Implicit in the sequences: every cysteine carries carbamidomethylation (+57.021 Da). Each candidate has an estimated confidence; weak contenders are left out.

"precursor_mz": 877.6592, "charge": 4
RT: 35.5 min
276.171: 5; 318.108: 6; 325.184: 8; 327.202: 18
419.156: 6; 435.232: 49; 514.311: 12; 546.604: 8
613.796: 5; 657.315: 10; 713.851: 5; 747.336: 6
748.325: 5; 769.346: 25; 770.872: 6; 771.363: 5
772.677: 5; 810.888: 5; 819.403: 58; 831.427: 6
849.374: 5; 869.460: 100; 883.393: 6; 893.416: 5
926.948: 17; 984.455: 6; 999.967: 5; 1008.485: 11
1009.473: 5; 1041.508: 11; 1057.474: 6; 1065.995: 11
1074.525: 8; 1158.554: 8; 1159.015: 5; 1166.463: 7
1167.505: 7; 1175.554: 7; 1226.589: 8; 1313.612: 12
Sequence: LNVFKNDQDTW[+15.9949]DYTNPNLSGQGDPGSNPNKR, leaning
Observed mass: 3506.608 Da
Ion assignments: 276.17 [int. FK]; 318.11 [int. W[+15.9949]D]; 325.18 [int. PNL]; 327.20 [b3+]; 419.16 [int. DTW[+15.9949]]; 435.23 [y8++]; 514.31 [y4+]; 546.60 [y16+++]; 613.80 [y12++]; 657.32 [y13++]; 713.85 [y14++]; 770.87 [y15++]; 810.89 [y16-NH3++]; 819.40 [y16++]; 831.43 [b7+]; 869.46 [y8+]; 926.95 [y18++]; 984.46 [b16++]; 999.97 [y19-NH3++]; 1008.49 [y19++]; 1041.51 [y10+]; 1066.00 [y20++]; 1074.53 [b9+]; 1158.55 [b10-NH3+]; 1175.55 [b10+]; 1226.59 [y12+]; 1313.61 [y13+]

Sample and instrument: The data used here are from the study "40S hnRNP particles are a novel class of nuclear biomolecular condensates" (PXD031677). Taxonomy: Homo sapiens. The proteins had been digested by trypsin.